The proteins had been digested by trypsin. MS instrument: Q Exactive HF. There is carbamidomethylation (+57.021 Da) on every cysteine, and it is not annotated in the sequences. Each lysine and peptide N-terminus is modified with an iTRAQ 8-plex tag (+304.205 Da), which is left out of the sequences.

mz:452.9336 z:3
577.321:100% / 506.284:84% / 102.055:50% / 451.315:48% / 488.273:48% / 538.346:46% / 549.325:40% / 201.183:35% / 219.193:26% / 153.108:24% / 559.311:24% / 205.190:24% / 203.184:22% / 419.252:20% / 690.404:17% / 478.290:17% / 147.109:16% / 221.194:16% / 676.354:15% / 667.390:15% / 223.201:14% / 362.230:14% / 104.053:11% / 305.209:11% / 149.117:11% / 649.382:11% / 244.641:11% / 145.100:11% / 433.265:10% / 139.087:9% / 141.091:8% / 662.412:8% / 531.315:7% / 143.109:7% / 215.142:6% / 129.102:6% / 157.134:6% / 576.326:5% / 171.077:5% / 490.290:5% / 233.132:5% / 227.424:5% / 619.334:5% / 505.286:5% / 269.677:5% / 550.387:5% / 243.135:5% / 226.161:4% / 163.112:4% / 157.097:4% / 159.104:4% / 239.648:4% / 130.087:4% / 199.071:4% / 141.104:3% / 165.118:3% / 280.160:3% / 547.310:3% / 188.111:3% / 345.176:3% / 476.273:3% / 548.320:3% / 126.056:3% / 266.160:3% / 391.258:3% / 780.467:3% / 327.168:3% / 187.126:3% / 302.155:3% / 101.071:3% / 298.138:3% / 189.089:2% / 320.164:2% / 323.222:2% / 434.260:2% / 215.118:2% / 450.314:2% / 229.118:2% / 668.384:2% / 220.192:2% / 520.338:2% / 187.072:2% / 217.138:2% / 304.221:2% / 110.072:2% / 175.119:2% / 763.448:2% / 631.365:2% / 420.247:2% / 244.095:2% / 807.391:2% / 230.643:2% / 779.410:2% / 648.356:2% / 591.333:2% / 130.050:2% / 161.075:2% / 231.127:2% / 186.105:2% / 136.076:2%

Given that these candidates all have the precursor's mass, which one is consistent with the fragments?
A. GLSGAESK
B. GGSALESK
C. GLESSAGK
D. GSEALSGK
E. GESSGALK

The answer is B, GGSALESK. The b and y ions that match come to 7 for A, 11 for B, 3 for C, 3 for D and 3 for E.

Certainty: 99%
Annotation: E immonium (102.055), y1++ (226.161), int(LE) (243.135), y2++ (269.677), tag ion (305.209), b1 (362.230), a2 (391.258), b2 (419.252), y1 (451.315), a3 (478.290), b3-H2O (488.273), b3 (506.284), y2-H2O (520.338), y2 (538.346), a4 (549.325), b4-H2O (559.311), b4 (577.321), y3-H2O (649.382), a5 (662.412), y3 (667.390), b5 (690.404), y4-NH3 (763.448), y4 (780.467)